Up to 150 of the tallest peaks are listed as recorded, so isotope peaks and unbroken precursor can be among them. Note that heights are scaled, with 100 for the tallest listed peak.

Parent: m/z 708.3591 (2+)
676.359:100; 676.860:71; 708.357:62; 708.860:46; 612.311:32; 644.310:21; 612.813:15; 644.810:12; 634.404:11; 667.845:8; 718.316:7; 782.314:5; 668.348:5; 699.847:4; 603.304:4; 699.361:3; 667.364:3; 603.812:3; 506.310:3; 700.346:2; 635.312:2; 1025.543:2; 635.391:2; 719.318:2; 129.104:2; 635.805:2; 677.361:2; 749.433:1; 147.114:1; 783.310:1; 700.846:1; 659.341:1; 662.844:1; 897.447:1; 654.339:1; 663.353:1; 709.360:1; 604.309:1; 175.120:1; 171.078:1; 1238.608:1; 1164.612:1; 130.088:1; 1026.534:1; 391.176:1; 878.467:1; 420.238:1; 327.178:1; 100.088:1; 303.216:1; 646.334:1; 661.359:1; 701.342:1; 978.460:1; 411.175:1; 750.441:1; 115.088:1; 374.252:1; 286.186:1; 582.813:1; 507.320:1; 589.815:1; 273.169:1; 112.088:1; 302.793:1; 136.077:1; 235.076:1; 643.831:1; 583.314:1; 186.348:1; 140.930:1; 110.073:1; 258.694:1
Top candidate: SM(ox)RFEDFLARK
Assignment confidence: fairly high
Modified residues: oxidation on M2
Explained intensity: 72%
Bond coverage: 8 of 10
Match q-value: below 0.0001
Protein: 2-oxoglutarate dehydrogenase-like, mitochondrial (Ogdhl, E9Q7L0)
Residues: 267-277
Precursor neutral mass: 1414.704 Da
Order not shown by the fragments: S1-M2, F7-L8
Peak labels:
mz,ion
147.114,y1
303.216,y2
374.252,y3
634.404,y5
749.433,y6
878.467,y7
1025.543,y8
235.076,b2
391.176,b3
782.314,b6
635.312,b10(2+)
129.104,y1-18
130.088,y1-17
286.186,y2-17
1164.612,y9-17
582.813,y9-17(2+)
171.078,b2-64
327.178,b3-64
718.316,b6-64
676.359,parent-64(2+)
699.361,parent-18(2+)
699.847,parent-17(2+)
708.357,parent(2+)
112.088,imm R-17
583.314,y9-17(2+) 13C
676.860,parent-64(2+) 13C
677.361,parent-64(2+) 13C2
700.346,parent-17(2+) 13C
700.846,parent-17(2+) 13C2
701.342,parent-17(2+) 13C3
708.860,parent(2+) 13C
709.360,parent(2+) 13C2
719.318,b6-64 13C
750.441,y6 13C
783.310,b6 13C

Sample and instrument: Sample organism: Mus musculus. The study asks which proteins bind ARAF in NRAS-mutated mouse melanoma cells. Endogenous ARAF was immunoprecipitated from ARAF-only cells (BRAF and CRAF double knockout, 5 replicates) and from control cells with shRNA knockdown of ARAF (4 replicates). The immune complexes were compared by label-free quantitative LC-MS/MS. The sample: strain: NRAS-mutated mouse melanoma cells; material: cultured melanoma cells; medium: HAM F-12 with 10% fetal bovine serum; extract: anti-ARAF immunoprecipitation, on-bead tryptic digest. The peptides come from proteins digested with trypsin. How were the spectra acquired? On Q Exactive HF-X, using HCD.